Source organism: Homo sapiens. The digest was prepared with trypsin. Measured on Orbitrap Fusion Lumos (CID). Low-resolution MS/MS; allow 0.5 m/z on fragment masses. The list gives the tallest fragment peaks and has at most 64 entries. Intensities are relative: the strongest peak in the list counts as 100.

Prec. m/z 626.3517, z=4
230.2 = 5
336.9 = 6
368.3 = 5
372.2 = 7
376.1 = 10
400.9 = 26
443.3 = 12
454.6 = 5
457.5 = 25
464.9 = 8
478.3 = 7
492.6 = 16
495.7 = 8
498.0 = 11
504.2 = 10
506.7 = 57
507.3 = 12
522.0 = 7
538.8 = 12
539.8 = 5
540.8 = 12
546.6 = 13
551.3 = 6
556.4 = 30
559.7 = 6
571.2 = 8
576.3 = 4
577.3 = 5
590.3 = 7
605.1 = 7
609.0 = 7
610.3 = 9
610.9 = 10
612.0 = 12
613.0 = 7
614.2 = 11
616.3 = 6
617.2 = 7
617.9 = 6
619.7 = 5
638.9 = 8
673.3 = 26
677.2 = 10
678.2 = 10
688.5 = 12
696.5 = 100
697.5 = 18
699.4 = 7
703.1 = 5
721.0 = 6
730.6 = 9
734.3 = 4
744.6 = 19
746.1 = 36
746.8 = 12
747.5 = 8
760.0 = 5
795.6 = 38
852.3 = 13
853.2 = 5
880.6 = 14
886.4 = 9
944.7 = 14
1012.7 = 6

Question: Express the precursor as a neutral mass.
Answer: That works out to 2501.378 Da: (m/z − 1.00728) × 4.

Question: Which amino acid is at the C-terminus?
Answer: R, arginine.

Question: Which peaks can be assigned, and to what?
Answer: 540.8 [y7++], 696.5 [y10++], 746.1 [y11++], 795.6 [y12++], 852.3 [y13++], 880.6 [y14++], 944.7 [y16++], 478.3 [b2], 372.2 [b5++], 400.9 [b6++], 457.5 [b7++], 1012.7 [b8], 506.7 [b8++], 556.4 [b9++], 498.0 [y11+++ or b8-H2O++]

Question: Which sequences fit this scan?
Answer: [TMT6plex]-TFHGAGLVVPVDK[TMT6plex]NDVGYR
How sure: 99%

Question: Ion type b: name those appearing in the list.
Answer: b2, b5, b6, b7, b8 and b9.

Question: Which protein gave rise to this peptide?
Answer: Histone PARylation factor 1 (HPF1, Q9NWY4), residues 221 to 239.

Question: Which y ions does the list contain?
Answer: y7, y10, y11, y12, y13, y14 and y16.

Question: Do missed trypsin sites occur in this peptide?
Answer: The chain stayed uncut after K13, which makes 1.